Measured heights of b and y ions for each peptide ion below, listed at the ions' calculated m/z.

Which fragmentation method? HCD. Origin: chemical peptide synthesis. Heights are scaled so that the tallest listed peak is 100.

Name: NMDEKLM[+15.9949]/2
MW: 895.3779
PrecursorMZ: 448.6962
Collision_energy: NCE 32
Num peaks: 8
166.053 64 y1+
246.091 14 b2+
279.137 51 y2+
361.118 2 b3+
407.232 38 y3+
536.275 66 y4+
651.302 100 y5+
782.342 8 y6+

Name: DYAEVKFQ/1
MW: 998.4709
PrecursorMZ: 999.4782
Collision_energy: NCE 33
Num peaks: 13
147.076 8 y1+
279.098 72 b2+
294.145 30 y2+
350.135 100 b3+
422.240 59 y3+
479.177 93 b4+
521.308 14 y4+
578.246 15 b5+
650.351 2 y5+
706.341 1 b6+
721.388 2 y6+
853.409 18 b7+
884.451 2 y7+

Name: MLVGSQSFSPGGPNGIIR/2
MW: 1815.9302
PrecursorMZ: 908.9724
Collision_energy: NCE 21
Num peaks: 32
175.119 10 y1+
245.132 17 b2+
288.203 6 y2+
344.200 7 b3+
401.222 3 b4+
401.287 1 y3+
458.309 4 y4+
488.254 5 b5+
616.312 11 b6+
665.349 3 y13++
669.404 7 y6+
703.344 10 b7+
708.865 2 y14++
726.426 4 y7+
737.376 15 y15++
783.447 4 y8+
786.910 34 y16++
843.452 4 y17++
850.413 11 b8+
880.500 100 y9+
937.445 28 b9+
967.532 53 y10+
1091.519 2 b11+
1114.600 20 y11+
1148.541 4 b12+
1201.632 27 y12+
1329.691 9 y13+
1416.723 6 y14+
1473.745 16 y15+
1529.742 4 b16+
1572.813 3 y16+
1642.826 4 b17+

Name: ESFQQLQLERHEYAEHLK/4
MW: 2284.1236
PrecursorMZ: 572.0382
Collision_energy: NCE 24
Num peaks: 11
147.113 6 y1+
513.754 47 y8++
518.267 71 y12+++
555.962 65 y13+++
598.648 100 y14+++
630.323 6 b10++
641.334 76 y15+++
690.357 53 y16+++
712.868 12 y11++
719.368 12 y17+++
776.897 6 y12++

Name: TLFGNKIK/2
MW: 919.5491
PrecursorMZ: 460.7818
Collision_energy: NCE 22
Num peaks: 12
147.113 4 y1+
215.139 36 b2+
260.197 1 y2+
353.716 22 y6++
362.207 3 b3+
410.258 9 y7++
502.335 1 y4+
559.356 18 y5+
661.367 1 b6+
706.425 100 y6+
774.451 6 b7+
819.509 1 y7+

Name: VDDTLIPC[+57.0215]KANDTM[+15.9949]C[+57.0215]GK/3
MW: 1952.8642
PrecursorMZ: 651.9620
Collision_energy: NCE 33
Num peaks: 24
147.113 2 y1+
204.134 4 y2+
215.103 16 b2+
330.130 10 b3+
364.165 9 y3+
431.177 9 b4+
511.200 3 y4+
520.729 5 y9++
544.261 9 b5+
600.744 13 y10++
612.248 11 y5+
649.270 100 y11++
657.345 1 b6+
705.812 18 y12++
727.275 5 y6+
762.354 2 y13++
812.878 3 y14++
841.318 8 y7+
870.392 6 y15++
912.355 15 y8+
927.905 4 y16++
1040.450 10 y9+
1200.481 3 y10+
1297.533 22 y11+

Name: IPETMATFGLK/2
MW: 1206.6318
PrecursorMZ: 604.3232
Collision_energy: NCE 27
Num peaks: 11
147.113 2 y1+
211.144 4 b2+
340.187 2 b3+
547.781 100 y10++
565.334 2 y5+
636.372 6 y6+
767.412 5 y7+
868.460 15 y8+
948.450 1 b9+
997.502 15 y9+
1094.555 11 y10+

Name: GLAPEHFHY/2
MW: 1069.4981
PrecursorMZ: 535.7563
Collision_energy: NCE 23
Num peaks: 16
171.113 36 b2+
182.081 3 y1+
242.150 24 b3+
319.140 3 y2+
415.185 100 y6++
445.219 15 b8++
450.704 71 y7++
466.208 3 y3+
507.246 2 y8++
603.267 6 y4+
605.304 2 b6+
732.310 4 y5+
752.373 1 b7+
829.363 79 y6+
889.432 3 b8+
900.400 20 y7+

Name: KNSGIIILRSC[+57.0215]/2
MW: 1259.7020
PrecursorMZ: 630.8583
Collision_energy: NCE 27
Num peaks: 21
179.048 27 y1+
243.145 25 b2+
266.081 10 y2+
330.177 10 b3+
387.199 4 b4+
422.182 20 y3+
498.322 14 b9++
500.283 37 b5+
535.266 37 y4+
541.838 10 b10++
566.811 2 y10++
613.367 31 b6+
648.350 59 y5+
726.451 16 b7+
761.434 94 y6+
839.535 8 b8+
874.518 14 y7+
931.539 33 y8+
995.636 2 b9+
1018.571 78 y9+
1132.614 100 y10+

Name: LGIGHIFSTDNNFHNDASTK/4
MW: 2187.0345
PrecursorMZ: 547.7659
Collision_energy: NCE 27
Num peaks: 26
147.113 4 y1+
171.113 7 b2+
248.160 2 y2+
335.193 1 y3+
386.683 3 y7++
406.230 5 y4+
460.217 3 y8++
478.277 11 b5+
517.239 1 y9++
521.257 2 y5+
574.260 7 y10++
591.361 2 b6+
616.615 8 y16+++
631.773 4 y11++
635.299 5 y6+
635.622 17 y17+++
673.317 20 y18+++
681.317 3 b19+++
682.297 7 y12++
692.324 100 y19+++
725.813 16 y13++
772.358 7 y7+
799.348 23 y14++
855.890 11 y15++
919.427 2 y8+
952.930 2 y17++

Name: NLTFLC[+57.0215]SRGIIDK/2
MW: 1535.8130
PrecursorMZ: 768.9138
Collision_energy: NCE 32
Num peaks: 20
147.113 40 y1+
228.134 66 b2+
262.140 58 y2+
329.182 32 b3+
375.224 24 y3+
531.292 9 y9++
604.826 18 y10++
655.350 56 y11++
701.430 9 y6+
711.892 13 y12++
788.462 18 y7+
948.493 66 y8+
992.498 8 b8+
1049.520 8 b9+
1061.577 55 y9+
1162.604 20 b10+
1208.646 75 y10+
1275.688 32 b11+
1309.693 100 y11+
1390.715 27 b12+